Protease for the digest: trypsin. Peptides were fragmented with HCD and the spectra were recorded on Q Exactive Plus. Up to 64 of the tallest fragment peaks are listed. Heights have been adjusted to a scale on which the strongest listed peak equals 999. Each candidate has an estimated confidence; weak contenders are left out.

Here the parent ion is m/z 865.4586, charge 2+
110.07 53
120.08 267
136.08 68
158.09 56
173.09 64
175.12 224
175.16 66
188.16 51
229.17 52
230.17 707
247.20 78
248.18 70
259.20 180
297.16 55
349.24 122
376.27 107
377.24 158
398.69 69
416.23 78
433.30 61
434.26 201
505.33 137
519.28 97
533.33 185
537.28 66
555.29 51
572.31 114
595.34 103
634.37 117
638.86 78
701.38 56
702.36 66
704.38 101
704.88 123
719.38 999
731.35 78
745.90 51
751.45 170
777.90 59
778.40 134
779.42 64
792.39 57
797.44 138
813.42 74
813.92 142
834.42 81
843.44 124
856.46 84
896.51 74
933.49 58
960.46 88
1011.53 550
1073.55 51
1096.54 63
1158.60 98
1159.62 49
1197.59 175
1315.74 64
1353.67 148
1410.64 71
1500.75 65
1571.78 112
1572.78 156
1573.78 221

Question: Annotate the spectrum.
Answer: {"y1 +R": 175.12, "y6": 572.31, "y7 +F": 719.38, "y8 +D": 834.42, "y9 +V": 933.49, "y10 +Y": 1096.54, "y11 +T": 1197.59, "y13 +GV": 1353.67, "b1 +[TMT6plex]-F": 377.24, "b2 +G": 434.26, "b3 +V": 533.33, "b4 +T": 634.37, "b5 +Y": 797.44, "b6 +V": 896.51, "b7 +D": 1011.53, "b8 +F": 1158.60, "y1-NH3": 158.09, "y6-NH3": 555.29, "y7-H2O": 701.38, "y7-NH3": 702.36, "b5-H2O": 779.42, "a1": 349.24, "a3": 505.33, "prec-H2O++": 856.46, "internal-AT": 173.09, "internal-PAGA": 297.16, "immonium F": 120.08, "immonium Y": 136.08, "tag ion": 230.17}

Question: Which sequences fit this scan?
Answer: [TMT6plex]-FGVTYVDFPAGATR 99%

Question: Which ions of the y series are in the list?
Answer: y1, y6, y7, y8, y9, y10, y11 and y13.

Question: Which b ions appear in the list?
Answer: b1, b2, b3, b4, b5, b6, b7 and b8.

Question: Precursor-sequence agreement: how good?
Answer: Referenced to the computed m/z of 865.4592, the error is -0.7 ppm.